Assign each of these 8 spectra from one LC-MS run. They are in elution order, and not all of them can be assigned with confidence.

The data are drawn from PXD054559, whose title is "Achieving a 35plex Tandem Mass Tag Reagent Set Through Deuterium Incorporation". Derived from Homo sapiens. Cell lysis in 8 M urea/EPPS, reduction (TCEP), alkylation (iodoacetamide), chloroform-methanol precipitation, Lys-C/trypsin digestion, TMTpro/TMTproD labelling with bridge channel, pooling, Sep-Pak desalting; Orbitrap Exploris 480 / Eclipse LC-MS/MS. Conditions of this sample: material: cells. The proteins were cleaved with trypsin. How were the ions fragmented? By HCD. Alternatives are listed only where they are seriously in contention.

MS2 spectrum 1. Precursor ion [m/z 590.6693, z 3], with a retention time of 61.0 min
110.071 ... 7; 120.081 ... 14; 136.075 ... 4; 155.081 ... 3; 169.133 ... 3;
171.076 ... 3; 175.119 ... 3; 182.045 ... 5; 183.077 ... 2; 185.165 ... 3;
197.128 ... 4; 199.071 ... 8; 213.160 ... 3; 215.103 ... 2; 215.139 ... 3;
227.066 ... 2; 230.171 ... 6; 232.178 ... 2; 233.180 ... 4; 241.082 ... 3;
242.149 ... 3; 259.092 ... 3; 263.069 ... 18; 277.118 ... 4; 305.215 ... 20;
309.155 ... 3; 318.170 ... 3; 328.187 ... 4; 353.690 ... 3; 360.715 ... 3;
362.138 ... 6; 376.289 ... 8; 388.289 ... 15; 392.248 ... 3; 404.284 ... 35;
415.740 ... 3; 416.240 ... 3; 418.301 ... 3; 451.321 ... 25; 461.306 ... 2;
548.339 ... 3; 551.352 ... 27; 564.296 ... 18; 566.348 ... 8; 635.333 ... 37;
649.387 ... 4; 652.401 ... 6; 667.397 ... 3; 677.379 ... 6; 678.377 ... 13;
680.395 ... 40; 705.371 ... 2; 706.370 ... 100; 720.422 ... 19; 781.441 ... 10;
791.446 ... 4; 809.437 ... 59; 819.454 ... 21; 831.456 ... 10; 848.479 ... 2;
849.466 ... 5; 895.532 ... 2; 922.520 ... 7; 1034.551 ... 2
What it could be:
1. [TMTpro]-VFEELQAT[Dehydrated]DK[TMTpro] (prob. 85%)
2. none of these (prob. 15%)
Formula: C68[13C]14H130N14[15N]4O24
Precursor error: +0.2 ppm
Explained intensity: 51%
Protein match: Nuclear pore complex protein Nup107 (NUP107, P57740)
Residues: 492-501
Fragment matches:
b(4) 809.437
b(3) 680.395
b(1) 404.284
b(2) 551.352
y(1) 451.321
intact tag 305.215
y(4) 720.422
immonium F 120.081
y(5)-NH3 831.456
a(4) 781.441
int. T[Dehydrated]D 199.071
a(1) 376.289
y(2) 566.348
b(5) 922.520
a(3) 652.401
y(3) 649.387
int. FE 277.118
int. EE-H2O 241.082
int. T[Dehydrated]D-CO 171.076
int. LQ 242.149
int. AT[Dehydrated] 155.081
int. EE 259.092
y(2)-H2O 548.339
y(4)++ 360.715
y(5)-H2O++ iso1 416.240
y(5)-H2O++ 415.740
y(5) 848.479

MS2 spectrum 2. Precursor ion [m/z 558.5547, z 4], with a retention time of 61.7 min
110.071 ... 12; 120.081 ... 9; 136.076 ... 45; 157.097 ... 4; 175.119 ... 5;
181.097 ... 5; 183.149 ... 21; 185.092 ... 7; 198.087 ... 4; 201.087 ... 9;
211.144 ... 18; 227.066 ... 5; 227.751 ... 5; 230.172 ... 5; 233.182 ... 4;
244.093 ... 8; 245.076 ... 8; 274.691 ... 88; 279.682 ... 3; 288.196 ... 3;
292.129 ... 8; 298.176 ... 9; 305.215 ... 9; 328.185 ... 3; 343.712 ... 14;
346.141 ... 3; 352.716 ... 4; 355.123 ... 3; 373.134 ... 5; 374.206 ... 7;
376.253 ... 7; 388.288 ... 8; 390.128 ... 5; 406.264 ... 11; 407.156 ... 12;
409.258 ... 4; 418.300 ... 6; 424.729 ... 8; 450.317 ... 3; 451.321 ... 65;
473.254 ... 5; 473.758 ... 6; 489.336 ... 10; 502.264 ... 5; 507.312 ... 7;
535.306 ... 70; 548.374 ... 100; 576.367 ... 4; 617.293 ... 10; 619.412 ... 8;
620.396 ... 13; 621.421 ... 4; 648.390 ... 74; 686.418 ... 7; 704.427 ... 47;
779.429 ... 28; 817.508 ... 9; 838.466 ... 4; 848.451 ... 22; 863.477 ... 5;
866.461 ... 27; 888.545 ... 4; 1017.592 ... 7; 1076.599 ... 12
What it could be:
1. [TMTpro]-TEIMSPLYQDEAPK[TMTpro] as its M+1 isotope (prob. 90%)
2. [TMTpro]-TEIMSPLYQ[Deamidated]DEAPK[TMTpro] (prob. 10%)
Deamidation and a 13C precursor both add about 1 Da.
Formula: C87[13C]14H162N18[15N]4O31S
Explained intensity: 77%
Protein match: pre-rRNA 2'-O-ribose RNA methyltransferase FTSJ3 (FTSJ3, Q8IY81)
Residues: 580-593
Fragment matches, assuming the first:
y(2) 548.374
y(2)++ 274.691
b(3) 648.390
b(2) 535.306
y(1) 451.321
immonium Y 136.076
b(4) 779.429
b(5) 866.461
y(12)++ 848.451
int. PL-CO 183.149
int. PL 211.144
a(3) 620.396
int. YQD 407.156
b(7) 1076.599
b(1) 406.264
int. PLYQD 617.293
intact tag 305.215
int. SPL 298.176
int. EA 201.087
int. QD 244.093
y(12)++++ 424.729
int. YQ 292.129
int. DE 245.076
y(3) 619.412
int. PLY 374.206
int. SP 185.092
a(2) 507.312
int. PLYQ 502.264
int. DE-H2O 227.066
int. QDE 373.134
y(5) 863.477
int. SP-CO 157.097
a(5) 838.466
int. QDE-H2O 355.123

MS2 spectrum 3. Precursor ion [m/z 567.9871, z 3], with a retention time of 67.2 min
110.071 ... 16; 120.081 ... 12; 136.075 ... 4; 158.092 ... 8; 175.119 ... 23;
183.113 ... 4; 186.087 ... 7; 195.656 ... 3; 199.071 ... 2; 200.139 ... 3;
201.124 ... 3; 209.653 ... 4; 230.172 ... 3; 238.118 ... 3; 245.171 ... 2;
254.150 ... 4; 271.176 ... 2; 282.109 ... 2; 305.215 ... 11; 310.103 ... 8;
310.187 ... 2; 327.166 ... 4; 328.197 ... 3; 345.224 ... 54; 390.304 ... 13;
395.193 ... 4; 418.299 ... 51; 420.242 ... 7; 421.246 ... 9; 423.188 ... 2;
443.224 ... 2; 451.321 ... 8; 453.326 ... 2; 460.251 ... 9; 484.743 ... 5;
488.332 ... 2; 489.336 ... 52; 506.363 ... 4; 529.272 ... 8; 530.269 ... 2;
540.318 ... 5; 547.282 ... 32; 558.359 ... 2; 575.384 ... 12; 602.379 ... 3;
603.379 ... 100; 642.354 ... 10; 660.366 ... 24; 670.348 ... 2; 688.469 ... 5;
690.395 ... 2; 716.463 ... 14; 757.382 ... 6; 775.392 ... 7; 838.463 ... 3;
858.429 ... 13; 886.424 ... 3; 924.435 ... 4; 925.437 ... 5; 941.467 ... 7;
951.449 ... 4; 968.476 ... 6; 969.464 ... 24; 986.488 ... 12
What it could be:
1. [TMTpro]-IANLQT[Dehydrated]DLSDGLR (prob. 80%)
2. [TMTpro]-IANLQTD[Dehydrated]LSDGLR (prob. 10%)
Too few site-determining ions to place the modification firmly.
Protein match: Filamin-A (FLNA, P21333)
Residues: 64-76
Fragment matches, assuming the first:
b(3) 603.379
y(3) 345.224
b(2) 489.336
b(1) 418.299
y(5) 547.282
y(6) 660.366
y(9)-NH3 969.464
y(1) 175.119
b(4) 716.463
y(8) 858.429
a(1) 390.304
y(9) 986.488
a(3) 575.384
intact tag 305.215
y(6)-H2O 642.354
y(4) 460.251
y(5)-H2O 529.272
y(1)-NH3 158.092
y(7) 775.392
int. AN 186.087
y(7)-H2O 757.382
y(9)-H2O 968.476
y(9)-H2O++ 484.743
a(4) 688.469
int. LS-H2O 183.113
y(3)-NH3 328.197
int. LS 201.124
y(2)-NH3 271.176
int. T[Dehydrated]D 199.071
y(4)-NH3 443.224

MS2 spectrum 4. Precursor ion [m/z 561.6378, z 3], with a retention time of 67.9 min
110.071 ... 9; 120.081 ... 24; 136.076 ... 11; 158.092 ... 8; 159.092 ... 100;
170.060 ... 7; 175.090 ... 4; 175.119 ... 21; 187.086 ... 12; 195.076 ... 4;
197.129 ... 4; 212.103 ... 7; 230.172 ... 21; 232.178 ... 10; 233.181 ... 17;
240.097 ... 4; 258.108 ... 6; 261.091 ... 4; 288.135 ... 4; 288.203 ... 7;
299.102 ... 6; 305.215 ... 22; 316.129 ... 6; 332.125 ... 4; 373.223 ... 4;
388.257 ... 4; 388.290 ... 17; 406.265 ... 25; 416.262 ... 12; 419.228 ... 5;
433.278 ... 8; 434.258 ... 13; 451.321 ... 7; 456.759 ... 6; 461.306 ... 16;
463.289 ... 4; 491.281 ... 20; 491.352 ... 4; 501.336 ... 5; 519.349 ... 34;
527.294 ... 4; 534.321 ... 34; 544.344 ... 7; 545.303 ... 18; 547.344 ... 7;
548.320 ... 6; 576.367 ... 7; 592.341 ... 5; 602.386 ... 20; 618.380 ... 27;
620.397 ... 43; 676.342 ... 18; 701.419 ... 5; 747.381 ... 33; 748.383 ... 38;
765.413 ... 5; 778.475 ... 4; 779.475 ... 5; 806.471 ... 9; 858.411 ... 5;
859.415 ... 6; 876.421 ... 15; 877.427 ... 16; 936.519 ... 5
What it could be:
1. [TMTpro]-TLTWEAMEQIR as its M+1 isotope (prob. 99%)
Formula: C68[13C]7H121N17[15N]2O22S
Explained intensity: 59%
Protein match: Neugrin (NGRN, Q9NPE2)
Residues: 82-92
Fragment matches:
immonium W 159.092
b(3) 620.397
y(6) iso1 748.383
b(2) 519.349
y(6) 747.381
b(1) 406.265
intact tag 305.215
y(1) 175.119
b(3)-H2O 602.386
y(5) 676.342
y(4) 545.303
y(7) iso1 877.427
y(7) 876.421
y(3) 416.262
b(4) 806.471
y(1)-NH3 158.092
y(2) 288.203
int. EQ 258.108
y(7)-H2O iso1 859.415
int. WE 316.129
b(2)-H2O 501.336
a(4) iso1 779.475
y(7)-H2O 858.411
y(4)-H2O 527.294
int. EQ-H2O 240.097
a(2) 491.352
int. TW 288.135
a(4) 778.475
int. EAM 332.125
int. ME 261.091

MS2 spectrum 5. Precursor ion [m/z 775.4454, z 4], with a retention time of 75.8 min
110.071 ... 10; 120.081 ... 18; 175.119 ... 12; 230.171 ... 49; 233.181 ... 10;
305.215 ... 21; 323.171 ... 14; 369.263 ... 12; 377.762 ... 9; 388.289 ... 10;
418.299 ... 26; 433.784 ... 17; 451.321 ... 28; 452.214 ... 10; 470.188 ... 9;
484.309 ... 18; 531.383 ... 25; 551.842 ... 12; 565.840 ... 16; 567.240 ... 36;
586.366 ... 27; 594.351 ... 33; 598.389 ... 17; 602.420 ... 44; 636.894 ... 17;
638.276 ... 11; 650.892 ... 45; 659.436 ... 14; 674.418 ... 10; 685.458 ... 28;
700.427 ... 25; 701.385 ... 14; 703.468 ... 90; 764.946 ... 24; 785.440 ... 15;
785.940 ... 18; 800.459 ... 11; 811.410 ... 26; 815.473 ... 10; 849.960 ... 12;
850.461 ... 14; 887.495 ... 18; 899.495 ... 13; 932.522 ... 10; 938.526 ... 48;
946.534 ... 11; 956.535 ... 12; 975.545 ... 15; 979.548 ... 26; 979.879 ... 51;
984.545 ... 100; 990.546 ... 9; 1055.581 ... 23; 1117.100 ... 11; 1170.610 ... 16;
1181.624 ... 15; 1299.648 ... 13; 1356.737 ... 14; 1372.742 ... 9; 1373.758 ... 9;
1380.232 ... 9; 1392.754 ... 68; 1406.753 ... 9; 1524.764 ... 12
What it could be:
1. [TMTpro]-K[TMTpro]ETYGLVETFNLRPNEFK[TMTpro] as its M+1 isotope (prob. 99%)
Formula: C124[13C]21H228N28[15N]6O39
Explained intensity: 37%
Protein match: ATP synthase mitochondrial F1 complex assembly factor 1 (ATPAF1, Q5TC12)
Residues: 285-302
Fragment matches:
y(14)++ 984.545
y(5) 938.526
b(6)++ 650.892
b(5)++ 594.351
y(1) 451.321
b(7)++ 700.427
b(8)++ 764.946
intact tag 305.215
immonium F 120.081
y(10)++ iso1 785.940
b(3)++ 484.309
y(2) 598.389
b(2)++ 433.784
b(4)++ 565.840
y(10)++ 785.440
y(14)-H2O++ 975.545
y(11)++ iso1 850.461
y(12)++ 899.495
b(1)++ 369.263
y(11)++ 849.960
b(9)++ 815.473

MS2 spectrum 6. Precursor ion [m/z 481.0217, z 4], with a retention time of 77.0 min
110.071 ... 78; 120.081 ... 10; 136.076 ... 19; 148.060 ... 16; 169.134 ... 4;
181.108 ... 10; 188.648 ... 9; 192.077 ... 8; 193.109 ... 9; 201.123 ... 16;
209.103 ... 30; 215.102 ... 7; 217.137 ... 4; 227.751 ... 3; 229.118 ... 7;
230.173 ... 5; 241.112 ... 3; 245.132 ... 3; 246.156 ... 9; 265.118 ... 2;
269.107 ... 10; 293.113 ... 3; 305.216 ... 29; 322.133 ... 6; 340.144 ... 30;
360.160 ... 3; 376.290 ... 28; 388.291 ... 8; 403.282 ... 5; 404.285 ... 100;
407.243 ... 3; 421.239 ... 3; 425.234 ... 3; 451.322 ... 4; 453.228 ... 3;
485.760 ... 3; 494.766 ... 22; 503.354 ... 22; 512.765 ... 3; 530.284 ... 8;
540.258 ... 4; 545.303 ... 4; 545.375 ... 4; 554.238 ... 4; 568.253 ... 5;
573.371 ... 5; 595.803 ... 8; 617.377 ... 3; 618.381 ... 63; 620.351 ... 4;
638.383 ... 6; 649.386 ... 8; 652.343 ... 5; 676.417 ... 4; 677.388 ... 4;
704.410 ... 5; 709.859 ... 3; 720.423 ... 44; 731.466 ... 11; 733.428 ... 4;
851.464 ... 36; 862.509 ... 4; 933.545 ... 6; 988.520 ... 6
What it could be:
1. [TMTpro]-VVDLMAHMAS[Dehydrated]K[TMTpro]E (prob. 85%)
2. none of these (prob. 15%)
Formula: C72[13C]14H143N17[15N]4O23S2
Precursor error: +6.2 ppm
Explained intensity: 80%
Protein match: Glyceraldehyde-3-phosphate dehydrogenase (GAPDH, P04406)
Residues: 324-335
Fragment matches:
b(1) 404.285
immonium H 110.071
b(3) 618.381
y(4) 720.423
y(5) 851.464
int. MAH 340.144
int. AH 209.103
intact tag 305.216
a(1) 376.290
b(2) 503.354
y(6)++ 494.766
y(1) 148.060
int. DL-CO 201.123
b(4) 731.466
int. HM 269.107
int. AH-CO 181.108
y(8)++ 595.803
y(3) 649.386
y(7)++ 530.284
int. VD 215.102
int. DL 229.118
b(6) 933.545
y(6) 988.520
int. AS[Dehydrated]K[TMTpro] 573.371
y(9)++ 652.343
int. MAS[Dehydrated]K[TMTpro] 704.410
b(5) 862.509
int. LM-CO 217.137
int. HM-CO 241.112
int. DLM 360.160
y(10)++ 709.859
int. LM 245.132
y(6)-H2O++ 485.760
int. LMAH 453.228

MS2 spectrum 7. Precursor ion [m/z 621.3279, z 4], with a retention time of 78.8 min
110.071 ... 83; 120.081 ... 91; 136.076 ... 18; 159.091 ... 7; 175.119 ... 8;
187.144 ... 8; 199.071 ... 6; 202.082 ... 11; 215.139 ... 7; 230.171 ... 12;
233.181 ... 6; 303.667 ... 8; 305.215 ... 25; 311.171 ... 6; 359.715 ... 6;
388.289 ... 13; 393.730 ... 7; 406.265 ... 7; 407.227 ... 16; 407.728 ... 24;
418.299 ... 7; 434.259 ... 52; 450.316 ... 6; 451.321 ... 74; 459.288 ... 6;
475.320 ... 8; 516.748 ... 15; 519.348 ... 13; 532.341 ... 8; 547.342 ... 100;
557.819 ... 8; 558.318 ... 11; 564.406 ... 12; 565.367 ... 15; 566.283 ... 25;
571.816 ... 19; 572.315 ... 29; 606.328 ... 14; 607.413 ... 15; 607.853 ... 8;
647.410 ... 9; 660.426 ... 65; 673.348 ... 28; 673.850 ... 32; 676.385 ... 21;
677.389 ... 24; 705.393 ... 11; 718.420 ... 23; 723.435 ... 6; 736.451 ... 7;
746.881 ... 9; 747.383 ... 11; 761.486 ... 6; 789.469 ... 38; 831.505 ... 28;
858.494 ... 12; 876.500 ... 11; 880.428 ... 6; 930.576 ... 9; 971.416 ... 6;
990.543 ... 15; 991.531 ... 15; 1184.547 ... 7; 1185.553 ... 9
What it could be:
1. [TMTpro]-ELLESNFTLVGDDGTNK[TMTpro] plus a sodium ion in place of a proton (+21.982 Da), site not determined (prob. 90%)
Protein match: PAT complex subunit CCDC47 (CCDC47, Q96A33)
Residues: 173-189
Fragment matches:
b(2) 547.342
immonium F 120.081
y(1) 451.321
b(3) 660.426
b(1) 434.259
b(4) 789.469
y(10)++ iso1 673.850
y(10)++ 673.348
y(8)++ 566.283
intact tag 305.215
b(6) 990.543
y(7)++ 516.748
y(2) 565.367
a(2) 519.348
b(5)-H2O 858.494
b(5) 876.500
y(11)++ iso1 747.383
int. SN 202.082
y(11)++ 746.881
int. TL-CO 187.144
a(1) 406.265
int. TL 215.139
y(4) 723.435

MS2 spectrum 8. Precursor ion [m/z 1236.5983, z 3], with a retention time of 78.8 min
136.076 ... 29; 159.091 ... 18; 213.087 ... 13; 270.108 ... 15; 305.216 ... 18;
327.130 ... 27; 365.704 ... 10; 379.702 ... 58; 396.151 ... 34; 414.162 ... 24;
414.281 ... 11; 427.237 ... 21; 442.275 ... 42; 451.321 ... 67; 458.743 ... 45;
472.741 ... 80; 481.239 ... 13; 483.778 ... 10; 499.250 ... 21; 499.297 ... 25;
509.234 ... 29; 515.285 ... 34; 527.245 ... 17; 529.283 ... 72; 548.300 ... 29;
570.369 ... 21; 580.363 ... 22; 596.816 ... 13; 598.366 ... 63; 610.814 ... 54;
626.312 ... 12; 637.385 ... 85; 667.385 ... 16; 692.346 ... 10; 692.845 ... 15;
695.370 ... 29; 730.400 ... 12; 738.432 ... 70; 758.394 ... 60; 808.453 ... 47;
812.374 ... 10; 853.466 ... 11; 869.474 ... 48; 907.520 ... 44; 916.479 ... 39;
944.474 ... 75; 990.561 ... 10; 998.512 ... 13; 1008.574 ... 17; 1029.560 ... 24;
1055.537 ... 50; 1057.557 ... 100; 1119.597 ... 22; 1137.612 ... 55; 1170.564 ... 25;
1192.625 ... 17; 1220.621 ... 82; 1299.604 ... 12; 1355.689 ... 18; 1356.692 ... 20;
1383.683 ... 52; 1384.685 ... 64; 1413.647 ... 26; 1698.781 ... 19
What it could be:
1. [TMTpro]-HGVC[Carbamidomethyl]WIYYPDGGSLVGEVNEDGEMTGEK[TMTpro] as its M+1 isotope (prob. 99%)
Formula: C150[13C]14H246N36[15N]4O53S2
Explained intensity: 76%
Protein match: Histone-lysine N-methyltransferase SETD7 (SETD7, Q8WTS6)
Residues: 116-143
Fragment matches:
b(6) 1057.557
y(3) 637.385
b(7) 1220.621
b(5)++ 472.741
b(5) 944.474
b(6)++ 529.283
y(4) 738.432
y(1) 451.321
b(8) iso1 1384.685
b(3) 598.366
b(4) 758.394
b(4)++ 379.702
b(7)++ 610.814
b(8) 1383.683
y(7) 1055.537
y(5) 869.474
b(1) 442.275
a(5) 916.479
immonium Y 136.076
int. PDGG 327.130
y(10) 1413.647
y(8) 1170.564
b(2) 499.297
int. PDGGS 414.162
a(6) 1029.560
y(2) 580.363
a(3) 570.369
a(8) iso1 1356.692
y(13) 1698.781
a(8) 1355.689
intact tag 305.216
immonium W 159.091
int. PDGGSL 527.245
a(7) 1192.625
b(8)++ iso1 692.845
int. PDG 270.108
int. PD 213.087
y(6) 998.512
y(9) 1299.604
a(4) 730.400
a(1) 414.281
y(12)-H2O++ 812.374
b(8)++ 692.346